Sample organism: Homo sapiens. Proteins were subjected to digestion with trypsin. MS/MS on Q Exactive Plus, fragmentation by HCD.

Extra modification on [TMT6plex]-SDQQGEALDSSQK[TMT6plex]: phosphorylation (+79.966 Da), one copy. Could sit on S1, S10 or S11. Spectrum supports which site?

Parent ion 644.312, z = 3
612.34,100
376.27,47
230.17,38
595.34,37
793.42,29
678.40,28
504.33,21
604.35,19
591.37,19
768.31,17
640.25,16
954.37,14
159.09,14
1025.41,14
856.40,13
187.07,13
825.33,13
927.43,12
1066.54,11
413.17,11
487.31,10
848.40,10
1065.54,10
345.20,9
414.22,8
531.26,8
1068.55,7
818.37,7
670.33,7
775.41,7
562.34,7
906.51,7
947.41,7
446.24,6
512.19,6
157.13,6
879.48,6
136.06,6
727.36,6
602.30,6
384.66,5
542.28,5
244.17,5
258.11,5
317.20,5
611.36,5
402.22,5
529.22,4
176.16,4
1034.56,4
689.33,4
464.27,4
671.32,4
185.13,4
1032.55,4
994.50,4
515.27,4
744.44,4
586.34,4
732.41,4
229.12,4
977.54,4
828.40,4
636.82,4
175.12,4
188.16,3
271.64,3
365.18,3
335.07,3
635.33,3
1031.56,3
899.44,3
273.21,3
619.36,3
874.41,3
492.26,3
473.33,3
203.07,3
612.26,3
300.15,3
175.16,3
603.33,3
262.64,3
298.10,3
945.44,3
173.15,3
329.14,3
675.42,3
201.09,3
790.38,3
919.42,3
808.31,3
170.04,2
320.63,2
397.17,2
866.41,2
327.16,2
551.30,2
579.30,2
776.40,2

Putting the modification on S1 matches y(4) at 678.40, b(4) at 768.31 and y(5) at 793.42; putting it on S10 does not. S1 accounts for y(3) at 591.37, y(4) at 678.40 and y(5) at 793.42, which S11 cannot do. The modified site is S1, giving [TMT6plex]-S[Phospho]DQQGEALDSSQK[TMT6plex].

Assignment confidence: very high
Ions assigned:
cleaved tag	230.17
internal GEA	258.11
internal ALD	300.15
y(1)	376.27
b(1)	397.17
b(2)-H3PO4	414.22
y(2)-NH3	487.31
y(2)	504.33
b(2)	512.19
b(3)-H3PO4	542.28
y(3)	591.37
a(3)	612.26
b(3)	640.25
b(4)-H3PO4	670.33
y(4)	678.40
b(5)-H3PO4	727.36
b(4)	768.31
y(5)-H2O	775.41
y(5)-NH3	776.40
y(5)	793.42
b(5)-NH3	808.31
b(5)	825.33
b(6)-H3PO4	856.40
y(6)	906.51
b(7)-H3PO4	927.43
b(6)	954.37
y(7)	977.54
b(7)	1025.41